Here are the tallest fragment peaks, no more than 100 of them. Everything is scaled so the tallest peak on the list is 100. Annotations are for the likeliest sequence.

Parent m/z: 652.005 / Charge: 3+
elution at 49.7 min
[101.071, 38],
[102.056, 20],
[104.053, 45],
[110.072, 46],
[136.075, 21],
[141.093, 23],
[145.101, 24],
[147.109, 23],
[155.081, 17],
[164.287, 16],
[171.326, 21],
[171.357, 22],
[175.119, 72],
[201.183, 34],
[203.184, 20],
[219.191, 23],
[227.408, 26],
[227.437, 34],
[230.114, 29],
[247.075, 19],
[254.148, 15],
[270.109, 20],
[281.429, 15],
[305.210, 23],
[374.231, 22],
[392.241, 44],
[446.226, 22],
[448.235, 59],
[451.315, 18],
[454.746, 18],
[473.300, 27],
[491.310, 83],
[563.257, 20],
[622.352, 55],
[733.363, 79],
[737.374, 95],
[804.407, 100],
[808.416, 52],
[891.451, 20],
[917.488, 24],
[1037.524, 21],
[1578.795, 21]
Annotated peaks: 101.071 imm Q, 104.053 imm M, 175.119 y(1), 230.114 int(TQ), 247.075 int(MD), 305.210 whole tag, 392.241 b(1), 448.235 y(3), 473.300 b(2)-H2O, 491.310 b(2), 563.257 y(4), 622.352 b(3), 733.363 y(6), 737.374 b(4), 804.407 y(7), 808.416 b(5), 891.451 b(6)-H2O, 917.488 y(8), 1037.524 b(7)
Leading candidate: [iTRAQ8plex]-SVMDATQIAGLN[Deamidated]C[Carbamidomethyl]LR - 99%
Modifications: an iTRAQ 8-plex tag on the N-terminus, deamidation on N12 and carbamidomethylation on C13
Molecular formula: C74[13C]7H140N23[15N]O27S2
Calculated monoisotopic mass: 1952.9966 Da
Share of listed intensity explained: 64%
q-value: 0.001
Stretches of unproven order: T6-Q7, G10-L11, C13-L14

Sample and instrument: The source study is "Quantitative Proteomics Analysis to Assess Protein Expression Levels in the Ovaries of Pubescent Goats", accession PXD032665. Source species: Capra hircus. The sample: strain: Anhui white goat; material: ovary; itraq mix: prepubertal and pubertal ovaries. Protein digestion was performed with trypsin. The peptides were measured on Q Exactive HF.